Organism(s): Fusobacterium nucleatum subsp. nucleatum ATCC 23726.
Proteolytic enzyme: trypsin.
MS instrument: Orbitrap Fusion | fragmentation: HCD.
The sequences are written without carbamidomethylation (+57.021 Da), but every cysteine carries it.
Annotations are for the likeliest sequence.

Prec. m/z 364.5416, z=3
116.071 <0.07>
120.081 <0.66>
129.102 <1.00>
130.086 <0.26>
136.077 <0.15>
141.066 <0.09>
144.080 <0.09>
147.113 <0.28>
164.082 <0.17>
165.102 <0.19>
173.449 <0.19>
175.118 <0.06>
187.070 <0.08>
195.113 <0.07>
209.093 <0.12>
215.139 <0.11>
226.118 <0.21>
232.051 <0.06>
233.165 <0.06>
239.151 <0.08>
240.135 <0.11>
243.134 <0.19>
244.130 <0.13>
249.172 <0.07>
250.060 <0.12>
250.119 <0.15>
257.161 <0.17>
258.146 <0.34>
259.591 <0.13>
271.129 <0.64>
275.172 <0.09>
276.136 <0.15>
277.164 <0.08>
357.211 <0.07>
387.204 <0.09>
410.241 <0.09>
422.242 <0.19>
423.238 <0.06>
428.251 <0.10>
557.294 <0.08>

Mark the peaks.
y1 147.113, y2 275.172, y3 422.242, b2 187.070, b4 428.251, b5 557.294, y1-H2O 129.102, y1-NH3 130.086, y2-H2O 257.161, y2-NH3 258.146, b4-H2O 410.241, internal-DKI 357.211, F immonium 120.081

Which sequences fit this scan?
ADKIEIFQK
Confidence: 99%